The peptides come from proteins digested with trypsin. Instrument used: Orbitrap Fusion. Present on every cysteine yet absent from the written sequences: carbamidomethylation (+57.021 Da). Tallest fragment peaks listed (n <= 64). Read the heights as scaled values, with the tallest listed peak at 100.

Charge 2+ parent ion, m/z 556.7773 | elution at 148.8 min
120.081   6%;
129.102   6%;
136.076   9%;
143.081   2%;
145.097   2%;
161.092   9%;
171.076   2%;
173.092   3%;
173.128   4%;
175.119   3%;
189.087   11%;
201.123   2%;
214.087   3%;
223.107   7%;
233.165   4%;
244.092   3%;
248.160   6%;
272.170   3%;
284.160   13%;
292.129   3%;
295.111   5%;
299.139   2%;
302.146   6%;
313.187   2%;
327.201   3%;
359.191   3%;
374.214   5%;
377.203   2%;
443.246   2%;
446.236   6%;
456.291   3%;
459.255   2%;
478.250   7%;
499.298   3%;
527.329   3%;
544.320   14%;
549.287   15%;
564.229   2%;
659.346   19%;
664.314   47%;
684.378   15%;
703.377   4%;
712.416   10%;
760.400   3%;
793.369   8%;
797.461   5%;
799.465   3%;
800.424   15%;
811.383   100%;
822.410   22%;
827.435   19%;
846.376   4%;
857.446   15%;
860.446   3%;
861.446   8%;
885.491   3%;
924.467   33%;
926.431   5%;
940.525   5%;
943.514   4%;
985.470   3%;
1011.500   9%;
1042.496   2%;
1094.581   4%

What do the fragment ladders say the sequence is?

The precursor at m/z 556.7773, charge 2+, has a neutral mass of 1111.540 Da.

With water plus a proton (19.018) as the starting point, the y ladder from the C-terminus reads:
y2 248.160: +229.142 = a gap, perhaps K + T
y3 377.203: +129.043 = E
y4 478.250: +101.047 = T
y5 549.287: +71.037 = A
y6 664.314: +115.027 = D
y7 811.383: +147.069 = F
y8 924.467: +113.084 = L/I
y9 1011.500: +87.033 = S
Gap between the last y ion and the whole peptide (MH+): 101.05 = T

Together the steps give TSLFDATE<229.142>, with each open stretch written as its mass. L = Leu or Ile.

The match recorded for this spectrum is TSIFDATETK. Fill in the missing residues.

229.142 Da is TK, whose residues add up to 229.143.
Peptide mass: 1111.540 Da (calculated).

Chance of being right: 99%
Fragment matches: 811.383 y7 | 664.314 y6 | 924.467 y8 | 549.287 y5 | 284.160 b3-H2O | 189.087 b2 | 161.092 a2 | 1011.500 y9 | 793.369 y7-H2O | 478.250 y4 | 120.081 Imm-F | 248.160 y2 | 129.102 y1-H2O | 173.128 internal SI-CO | 173.092 internal AT | 359.191 y3-H2O | 201.123 internal SI | 377.203 y3 | 171.076 b2-H2O | 145.097 internal AT-CO